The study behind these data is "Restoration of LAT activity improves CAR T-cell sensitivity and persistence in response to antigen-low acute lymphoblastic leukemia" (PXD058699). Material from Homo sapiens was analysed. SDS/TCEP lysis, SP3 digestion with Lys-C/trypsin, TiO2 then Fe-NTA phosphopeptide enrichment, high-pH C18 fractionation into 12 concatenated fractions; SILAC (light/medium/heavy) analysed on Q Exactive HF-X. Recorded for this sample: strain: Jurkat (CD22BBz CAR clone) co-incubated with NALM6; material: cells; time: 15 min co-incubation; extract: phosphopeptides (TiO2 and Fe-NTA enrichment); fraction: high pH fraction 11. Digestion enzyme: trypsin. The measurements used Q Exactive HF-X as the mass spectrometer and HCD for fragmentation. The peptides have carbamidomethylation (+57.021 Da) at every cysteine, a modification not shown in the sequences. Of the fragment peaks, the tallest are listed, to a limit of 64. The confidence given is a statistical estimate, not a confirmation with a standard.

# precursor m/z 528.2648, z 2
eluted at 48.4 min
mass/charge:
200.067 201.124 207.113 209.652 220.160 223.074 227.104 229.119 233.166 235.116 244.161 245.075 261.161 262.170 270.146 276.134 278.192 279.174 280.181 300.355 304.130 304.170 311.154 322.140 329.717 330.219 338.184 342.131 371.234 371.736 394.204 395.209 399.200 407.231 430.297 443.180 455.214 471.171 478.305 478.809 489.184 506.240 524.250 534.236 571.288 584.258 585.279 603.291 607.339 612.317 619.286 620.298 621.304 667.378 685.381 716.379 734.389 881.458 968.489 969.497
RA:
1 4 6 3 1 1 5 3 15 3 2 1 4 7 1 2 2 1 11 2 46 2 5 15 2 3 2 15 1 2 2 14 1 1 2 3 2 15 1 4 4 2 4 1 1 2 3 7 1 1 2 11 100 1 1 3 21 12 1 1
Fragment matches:
y(5): 621.304
b(3)-H2O: 304.130
y(6): 734.389
int. FL-CO: 233.166
int. PED: 342.131
int. PEDE: 471.171
b(3): 322.140
y(3): 395.209
y(7): 881.458
y(2): 280.181
y(2)-H2O: 262.170
y(5)-H2O: 603.291
y(5)(2+): 311.154
int. PE: 227.104
int. FL: 261.161
y(4): 524.250
y(6)-H2O: 716.379
y(4)-H2O: 506.240
int. LPED: 455.214
y(8)+i: 969.497
int. ED: 245.075
y(8): 968.489
Putative IDs:
* SSFLPEDEK(+4.03), probability 99%
Modifications: a SILAC label on K9
Calculated monoisotopic mass: 1054.5121 Da
Precursor error: +2.8 ppm
Matched intensity: 77%
Bonds covered: 7 of 8
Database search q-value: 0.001
From protein: Adenosine deaminase (ADA, P00813)
Residues: 332-340
Precursor neutral mass: 1054.515 Da
Stretches of unproven order: E8-K9